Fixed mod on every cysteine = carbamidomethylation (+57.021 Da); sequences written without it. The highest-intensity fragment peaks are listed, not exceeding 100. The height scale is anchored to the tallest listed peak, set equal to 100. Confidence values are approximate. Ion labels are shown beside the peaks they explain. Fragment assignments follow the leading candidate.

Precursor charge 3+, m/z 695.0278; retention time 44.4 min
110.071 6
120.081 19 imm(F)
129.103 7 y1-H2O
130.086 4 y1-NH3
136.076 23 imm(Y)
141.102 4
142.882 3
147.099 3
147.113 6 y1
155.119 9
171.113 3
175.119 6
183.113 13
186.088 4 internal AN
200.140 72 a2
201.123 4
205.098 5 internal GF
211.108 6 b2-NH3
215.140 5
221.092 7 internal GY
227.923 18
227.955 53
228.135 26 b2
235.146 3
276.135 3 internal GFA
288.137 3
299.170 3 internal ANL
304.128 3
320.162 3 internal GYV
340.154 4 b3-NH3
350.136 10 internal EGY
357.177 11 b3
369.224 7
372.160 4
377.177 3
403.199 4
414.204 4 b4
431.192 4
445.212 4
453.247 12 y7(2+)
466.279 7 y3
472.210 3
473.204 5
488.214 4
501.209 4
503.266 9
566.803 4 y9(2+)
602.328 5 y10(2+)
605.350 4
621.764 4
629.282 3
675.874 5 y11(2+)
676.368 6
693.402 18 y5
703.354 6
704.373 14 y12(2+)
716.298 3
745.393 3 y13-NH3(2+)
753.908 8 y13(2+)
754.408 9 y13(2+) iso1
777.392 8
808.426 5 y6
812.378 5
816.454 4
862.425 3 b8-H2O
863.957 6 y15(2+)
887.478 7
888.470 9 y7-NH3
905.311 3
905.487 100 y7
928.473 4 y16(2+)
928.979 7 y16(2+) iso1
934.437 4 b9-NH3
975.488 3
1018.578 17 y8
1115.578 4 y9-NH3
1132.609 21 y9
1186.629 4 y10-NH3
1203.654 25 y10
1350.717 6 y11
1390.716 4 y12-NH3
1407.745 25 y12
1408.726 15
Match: NLEGYVGFANLPN[+0.9840]QVYRK
Certainty: 95%
Calculated mass: 2082.0534 Da | Error: +3.9 ppm | Backbone bonds with an ion: 14 of 17 | Precursor neutral mass: 2082.062 Da | Order taken from the database: N1-L2, Q14-V15, Y16-R17

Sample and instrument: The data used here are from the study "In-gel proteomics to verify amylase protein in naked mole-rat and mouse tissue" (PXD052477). Organisms in this study: Mus musculus and Heterocephalus glaber. Recorded for this sample: extract: in-gel tryptic digest. The proteins had been digested by trypsin. Acquired on Orbitrap Exploris 480 with HCD.